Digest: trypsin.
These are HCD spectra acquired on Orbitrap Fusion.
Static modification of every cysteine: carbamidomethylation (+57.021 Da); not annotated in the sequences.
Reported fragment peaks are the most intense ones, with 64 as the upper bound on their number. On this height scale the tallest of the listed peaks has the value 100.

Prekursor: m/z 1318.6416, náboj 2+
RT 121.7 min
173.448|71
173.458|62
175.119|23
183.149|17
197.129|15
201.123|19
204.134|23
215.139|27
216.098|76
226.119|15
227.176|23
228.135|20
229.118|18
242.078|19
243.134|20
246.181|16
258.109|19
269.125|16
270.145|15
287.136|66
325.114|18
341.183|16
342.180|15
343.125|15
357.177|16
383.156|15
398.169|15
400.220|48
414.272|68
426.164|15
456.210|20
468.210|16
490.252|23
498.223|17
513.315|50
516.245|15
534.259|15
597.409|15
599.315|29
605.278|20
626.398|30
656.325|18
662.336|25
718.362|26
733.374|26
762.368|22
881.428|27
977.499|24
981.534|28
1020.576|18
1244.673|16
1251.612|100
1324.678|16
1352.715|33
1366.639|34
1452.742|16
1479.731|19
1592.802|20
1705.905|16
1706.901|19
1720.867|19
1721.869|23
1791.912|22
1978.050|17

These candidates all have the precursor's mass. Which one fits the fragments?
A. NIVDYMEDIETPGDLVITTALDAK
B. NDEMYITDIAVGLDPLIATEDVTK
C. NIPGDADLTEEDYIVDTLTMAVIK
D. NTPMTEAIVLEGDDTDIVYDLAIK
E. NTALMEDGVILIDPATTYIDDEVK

NTALMEDGVILIDPATTYIDDEVK, candidate E. For the b and y ions, the match counts are 1 for A, 0 for B, 2 for C, 1 for D and 13 for E.

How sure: fairly confident
Identified fragments: 216.098 [b2] | 246.181 [y2] | 269.125 [b3-18] | 270.145 [int. PAT] | 287.136 [b3] | 400.220 [b4] | 490.252 [y4] | 534.259 [int. PATTY] | 605.278 [y5] | 718.362 [y6] | 881.428 [y7] | 1251.612 [y11] | 1366.639 [y12] | 1479.731 [y13] | 1592.802 [y14] | 1705.905 [y15] | 1706.901 [y15 isotope]